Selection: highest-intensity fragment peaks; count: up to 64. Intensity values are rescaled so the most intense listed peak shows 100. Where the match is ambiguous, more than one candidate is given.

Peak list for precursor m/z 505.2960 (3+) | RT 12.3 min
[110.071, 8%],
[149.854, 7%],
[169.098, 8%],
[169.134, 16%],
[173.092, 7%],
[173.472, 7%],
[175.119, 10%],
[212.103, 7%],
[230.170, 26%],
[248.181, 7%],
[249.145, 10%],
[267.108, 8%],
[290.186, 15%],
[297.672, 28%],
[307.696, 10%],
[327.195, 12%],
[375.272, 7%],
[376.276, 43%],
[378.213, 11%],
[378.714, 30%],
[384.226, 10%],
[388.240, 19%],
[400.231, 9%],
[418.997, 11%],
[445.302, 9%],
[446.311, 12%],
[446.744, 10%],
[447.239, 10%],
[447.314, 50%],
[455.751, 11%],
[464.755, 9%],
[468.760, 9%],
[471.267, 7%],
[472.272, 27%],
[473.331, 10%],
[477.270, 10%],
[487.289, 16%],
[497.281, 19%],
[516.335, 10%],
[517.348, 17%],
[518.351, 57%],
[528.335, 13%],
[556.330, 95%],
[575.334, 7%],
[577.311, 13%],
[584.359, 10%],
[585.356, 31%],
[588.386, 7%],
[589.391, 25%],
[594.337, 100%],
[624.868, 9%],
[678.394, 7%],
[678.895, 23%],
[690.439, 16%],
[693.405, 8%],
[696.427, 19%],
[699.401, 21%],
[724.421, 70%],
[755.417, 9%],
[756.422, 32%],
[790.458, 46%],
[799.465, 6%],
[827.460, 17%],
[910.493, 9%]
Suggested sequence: [TMT6plex]-SAPAPAPVPPPQR [high]
Modified residues: a TMT 6/10/11-plex tag on the N-terminus
Calculated monoisotopic mass: 1512.8616 Da
Intensity explained: 41%
Bonds covered: 8 of 12
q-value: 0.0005
Protein match: LMBR1-like membrane protein (CHLRE_10g453100v5, A0A2K3DBA5)
Residues: 582-594
Neutral mass: 1512.866 Da
Order not shown by the fragments: S1-A2, P3-A4, P5-A6, P11-Q12
Marked peaks: 594.337 y5, 556.330 b4, 724.421 b6, 790.458 y7, 297.672 y5(2+), 230.170 whole tag, 497.281 y4, 388.240 b2, 696.427 a6, 528.335 a4, 577.311 y5-NH3, 175.119 y1, 249.145 y4(2+), 400.231 y3, 693.405 y6, 471.267 y9-NH3(2+)

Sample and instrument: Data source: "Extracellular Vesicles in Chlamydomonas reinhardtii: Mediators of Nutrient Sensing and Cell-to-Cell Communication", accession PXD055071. Sample species: Chlamydomonas reinhardtii. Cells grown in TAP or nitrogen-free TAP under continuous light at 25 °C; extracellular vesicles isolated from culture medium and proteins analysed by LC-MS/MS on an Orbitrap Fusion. Conditions of this sample: material: extracellular vesicles from culture medium. The proteins underwent trypsin digestion. Instrument: Orbitrap Fusion, HCD.